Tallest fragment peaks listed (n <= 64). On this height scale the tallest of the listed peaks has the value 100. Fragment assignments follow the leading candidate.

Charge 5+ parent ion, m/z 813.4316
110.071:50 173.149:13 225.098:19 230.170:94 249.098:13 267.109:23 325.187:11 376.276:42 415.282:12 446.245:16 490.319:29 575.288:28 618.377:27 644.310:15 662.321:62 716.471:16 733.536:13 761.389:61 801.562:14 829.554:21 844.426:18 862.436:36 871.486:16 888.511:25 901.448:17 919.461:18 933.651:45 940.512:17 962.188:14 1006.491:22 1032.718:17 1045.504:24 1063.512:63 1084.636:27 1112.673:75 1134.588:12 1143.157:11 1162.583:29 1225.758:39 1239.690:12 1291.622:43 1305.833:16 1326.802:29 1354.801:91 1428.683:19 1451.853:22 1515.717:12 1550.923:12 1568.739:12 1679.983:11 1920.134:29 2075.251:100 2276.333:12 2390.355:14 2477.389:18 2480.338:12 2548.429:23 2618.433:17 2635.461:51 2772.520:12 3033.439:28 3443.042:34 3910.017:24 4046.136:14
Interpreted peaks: 110.07: imm. H, 225.10: int HS, 230.17: intact tag, 249.10: int EH-H2O, 267.11: int EH, 376.28: y1, 446.25: b2, 575.29: b3, 644.31: b4-H2O, 662.32: b4, 733.54: y2, 761.39: b5, 844.43: b6-H2O, 862.44: b6, 901.45: b7-H2O, 919.46: b7, 933.65: y4, 1006.49: b8, 1032.72: y5, 1045.50: b9-H2O, 1063.51: b9, 1134.59: a10, 1162.58: b10, 1291.62: b11, 1305.83: y7, 1428.68: b12, 1515.72: b13, 1568.74: b14-H2O, 2075.25: y12, 2390.36: y15, 2477.39: y16, 2548.43: y17, 2618.43: y18-NH3, 2635.46: y18, 2772.52: y19
Suggested sequence: (tmt)-SEESVTGSGVEHSASDAEPGK(tmt)EESWVSIK(tmt)K(tmt), secure, 99%
Mods: a TMT 6/10/11-plex tag on the N-terminus, a TMT 6/10/11-plex tag on K21, a TMT 6/10/11-plex tag on K29 and a TMT 6/10/11-plex tag on K30 | Chemical formula: C164[13C]16H288N40[15N]4O61 | Backbone bonds with an ion: 20 of 29 | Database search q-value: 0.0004 | Precursor neutral mass: 4062.122 Da | Order not shown by the fragments: S1-E2, D16-E18, P19-E23, S24-W25, S27-I28

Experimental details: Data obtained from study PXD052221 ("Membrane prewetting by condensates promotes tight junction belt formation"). The biological material was derived from Canis lupus familiaris. Digest: trypsin. Acquisition was done on Orbitrap Fusion Lumos.